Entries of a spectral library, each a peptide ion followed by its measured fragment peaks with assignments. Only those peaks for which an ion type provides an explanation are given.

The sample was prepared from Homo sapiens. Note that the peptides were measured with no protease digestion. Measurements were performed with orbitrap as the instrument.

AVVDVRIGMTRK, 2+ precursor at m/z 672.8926
129.102/0.13 (y1-H2O)
130.086/0.02 (y1-NH3)
143.118/0.22 (a2)
147.113/0.02 (y1)
171.113/0.12 (b2)
270.182/0.02 (b3)
385.209/0.03 (b4)
592.325/0.05 (y5)
640.380/0.03 (b6)
705.408/0.06 (y6)
844.484/0.04 (y7-NH3)
941.526/0.02 (b9)
943.551/0.16 (y8-NH3)
960.578/0.53 (y8)
1042.572/0.02 (b10)
1058.578/0.13 (y9-NH3)
1075.606/0.02 (y9)
1157.647/0.12 (y10-NH3)
1198.677/0.08 (b11)
1256.717/0.02 (y11-NH3)
1344.778/1.00 (parent)
How sure: 0.99

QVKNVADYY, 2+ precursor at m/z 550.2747
136.076/1.00 (Imm-Y)
182.081/0.23 (y1)
200.139/0.09 (a2)
210.124/0.02 (b2-H2O)
214.119/0.04 (NV internal)
228.134/0.03 (b2)
243.145/0.02 (KN internal)
339.203/0.02 (b3-NH3)
342.214/0.03 (VKN internal)
345.144/0.04 (y2)
369.201/0.02 (b7-H2O²⁺)
400.184/0.02 (NVAD internal)
413.251/0.02 (KNVA internal)
452.261/0.03 (b4-H2O)
453.246/0.04 (b4-NH3)
470.273/0.02 (b4)
552.313/0.08 (b5-NH3)
569.340/0.02 (b5)
737.393/0.06 (b7-H2O)
738.385/0.05 (b7-NH3)
755.407/0.03 (b7)
How sure: 0.99